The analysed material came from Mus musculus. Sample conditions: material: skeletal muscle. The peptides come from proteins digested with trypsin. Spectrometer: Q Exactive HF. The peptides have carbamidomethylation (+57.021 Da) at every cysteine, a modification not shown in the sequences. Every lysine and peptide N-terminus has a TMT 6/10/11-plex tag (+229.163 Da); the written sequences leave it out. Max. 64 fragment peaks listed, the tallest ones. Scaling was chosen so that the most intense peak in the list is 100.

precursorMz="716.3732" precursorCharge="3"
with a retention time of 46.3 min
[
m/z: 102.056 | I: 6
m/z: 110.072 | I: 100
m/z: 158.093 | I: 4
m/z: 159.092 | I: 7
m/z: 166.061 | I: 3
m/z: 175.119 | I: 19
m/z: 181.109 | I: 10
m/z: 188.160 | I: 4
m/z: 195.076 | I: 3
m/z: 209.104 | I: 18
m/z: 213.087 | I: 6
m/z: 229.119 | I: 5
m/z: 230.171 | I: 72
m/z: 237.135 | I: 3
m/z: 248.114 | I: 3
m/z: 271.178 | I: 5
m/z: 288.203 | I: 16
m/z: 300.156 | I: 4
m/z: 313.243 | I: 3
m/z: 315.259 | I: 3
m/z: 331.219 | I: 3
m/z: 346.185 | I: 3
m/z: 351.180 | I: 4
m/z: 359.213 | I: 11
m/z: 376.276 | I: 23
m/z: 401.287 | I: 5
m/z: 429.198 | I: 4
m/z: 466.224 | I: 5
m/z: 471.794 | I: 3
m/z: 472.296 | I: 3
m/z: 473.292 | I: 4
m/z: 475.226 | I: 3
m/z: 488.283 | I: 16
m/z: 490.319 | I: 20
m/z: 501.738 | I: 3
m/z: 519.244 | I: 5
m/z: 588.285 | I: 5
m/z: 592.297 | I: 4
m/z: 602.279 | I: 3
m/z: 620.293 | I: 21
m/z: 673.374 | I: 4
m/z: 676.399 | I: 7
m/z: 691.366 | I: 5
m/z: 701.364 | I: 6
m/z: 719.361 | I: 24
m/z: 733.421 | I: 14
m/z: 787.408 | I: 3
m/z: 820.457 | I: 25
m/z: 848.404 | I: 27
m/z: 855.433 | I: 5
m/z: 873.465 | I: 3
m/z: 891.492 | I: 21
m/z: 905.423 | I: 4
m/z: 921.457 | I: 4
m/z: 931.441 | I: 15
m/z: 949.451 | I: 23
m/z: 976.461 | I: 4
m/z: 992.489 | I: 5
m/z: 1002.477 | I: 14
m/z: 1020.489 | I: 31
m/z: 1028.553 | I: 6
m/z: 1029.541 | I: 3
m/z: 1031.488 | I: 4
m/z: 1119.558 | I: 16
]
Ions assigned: {"376.276": "y(1)", "490.319": "y(2)", "676.399": "y(3)", "733.421": "y(4)", "820.457": "y(5)", "891.492": "y(6)", "1028.553": "y(7)", "359.213": "b(1)", "519.244": "b(2)", "620.293": "b(3)", "719.361": "b(4)", "848.404": "b(5)", "949.451": "b(6)", "1020.489": "b(7)", "1119.558": "b(8)", "473.292": "y(2)-17", "602.279": "b(3)-18", "931.441": "b(6)-18", "1002.477": "b(7)-18", "331.219": "a(1)", "592.297": "a(3)", "691.366": "a(4)", "921.457": "a(6)", "992.489": "a(7)", "181.109": "int HA-28", "209.104": "int HA", "229.119": "int VE", "237.135": "int VH", "102.056": "immonium E", "110.072": "immonium H", "159.092": "immonium W", "230.171": "intact tag"}
Likeliest peptide: ECTVETAVHASGWNK
Estimated confidence: confident, 99%
Formula: C87[13C]8H149N23[15N]2O29S
Share of listed intensity explained: 77%
Cleavages seen: 14 of 14
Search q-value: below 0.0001
Organism: Mus musculus
Stretches of unproven order: none